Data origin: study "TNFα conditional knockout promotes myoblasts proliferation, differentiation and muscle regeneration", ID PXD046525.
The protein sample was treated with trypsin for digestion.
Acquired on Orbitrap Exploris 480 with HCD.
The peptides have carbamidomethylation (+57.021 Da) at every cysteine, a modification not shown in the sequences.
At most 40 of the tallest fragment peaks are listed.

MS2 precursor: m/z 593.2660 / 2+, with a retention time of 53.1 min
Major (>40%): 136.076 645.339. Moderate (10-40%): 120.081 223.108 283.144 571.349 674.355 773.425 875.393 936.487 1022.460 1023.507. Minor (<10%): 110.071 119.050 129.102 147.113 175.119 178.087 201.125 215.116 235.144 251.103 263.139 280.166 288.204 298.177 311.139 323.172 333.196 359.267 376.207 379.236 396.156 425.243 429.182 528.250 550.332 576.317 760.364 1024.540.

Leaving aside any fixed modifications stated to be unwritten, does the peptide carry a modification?
No.

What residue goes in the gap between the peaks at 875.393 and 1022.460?
Difference 147.067, in line with phenylalanine (F) (residue mass 147.068).

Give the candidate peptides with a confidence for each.
YFDDPMELR
Estimated confidence: 99%

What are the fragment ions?
120.081 immonium F, 136.076 immonium Y, 175.119 y1, 283.144 a2, 288.204 y2, 311.139 b2, 323.172 y5^2+, 645.339 y5, 760.364 y6, 875.393 y7, 1022.460 y8

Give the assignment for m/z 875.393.
Assignment for m/z 875.393: y7, i.e. the last 7 residues (DDPMELR), charge 1+.

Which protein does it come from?
ADP-ribosylation factor GTPase-activating protein 3 (Arfgap3, Q9D8S3), residues 363 to 371.

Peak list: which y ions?
y1, y2, y5, y6, y7 and y8.